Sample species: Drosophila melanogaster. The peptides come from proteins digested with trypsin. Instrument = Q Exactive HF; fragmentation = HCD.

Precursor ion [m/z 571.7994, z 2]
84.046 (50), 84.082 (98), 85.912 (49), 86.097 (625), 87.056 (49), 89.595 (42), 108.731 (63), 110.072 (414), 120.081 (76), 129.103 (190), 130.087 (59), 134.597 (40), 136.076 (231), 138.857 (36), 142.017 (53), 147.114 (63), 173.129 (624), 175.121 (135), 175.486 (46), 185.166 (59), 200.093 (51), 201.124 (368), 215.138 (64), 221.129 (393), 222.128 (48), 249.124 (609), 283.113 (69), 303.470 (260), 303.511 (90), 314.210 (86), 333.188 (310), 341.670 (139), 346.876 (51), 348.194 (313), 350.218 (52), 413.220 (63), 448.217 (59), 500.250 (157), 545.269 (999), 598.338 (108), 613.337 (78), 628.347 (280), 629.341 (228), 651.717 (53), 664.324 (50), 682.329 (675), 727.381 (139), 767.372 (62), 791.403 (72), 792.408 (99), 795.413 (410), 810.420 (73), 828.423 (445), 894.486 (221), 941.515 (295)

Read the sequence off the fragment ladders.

The 2+ precursor ion, m/z 571.7994, has neutral mass 1141.584 Da.

y ions read from the C-terminal end; the starting point is water plus a proton (19.018):
y1 175.121: +156.103 = R
y3 333.188: +158.067 = possibly A + S, or G + T
y4 448.217: +115.029 = D
y5 545.269: +97.052 = P
y6 682.329: +137.060 = H
y7 795.413: +113.084 = L/I
y8 894.486: +99.073 = V
From the end of the y ladder to the whole peptide (MH+): 248.11 = possibly F + T

From the N-terminus, the b series, with one proton (1.007) as its origin:
b2 249.124: +248.117 = possibly F + T
b3 348.194: +99.070 = V
b5 598.338: +250.144 = possibly H + L/I
b7 810.420: +212.082 = possibly D + P
From: last b ion; to: whole peptide (MH+ - H2O); difference: 314.16 = possibly K + W

Partial sequence: (248.117 Da)VLHPD(158.067 Da)R. L stands for leucine or isoleucine, which have the same mass.

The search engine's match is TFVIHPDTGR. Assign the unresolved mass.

248.117 = TF (calculated 248.116)
158.067 = TG (calculated 158.069)
Total: 1141.588 Da calculated, 1141.584 Da from the precursor.

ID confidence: 0.99
Fragment annotation:
175.121 → y1
333.188 → y3
448.217 → y4
545.269 → y5
682.329 → y6
341.670 → y6²⁺
795.413 → y7
894.486 → y8
249.124 → b2
348.194 → b3
598.338 → b5
810.420 → b7
664.324 → y6-H2O
792.408 → b7-H2O
221.129 → a2
350.218 → VIH internal
86.097 → imm. L/I
110.072 → imm. H
120.081 → imm. F
Looks chimeric with: SIITNISHEK, charge 2, m/z 571.31; its peaks: y1 147.114, b2 201.124, b3 314.210, y3 413.220, y4 500.250, y5 613.337, y6 727.381, y7 828.423, y8 941.515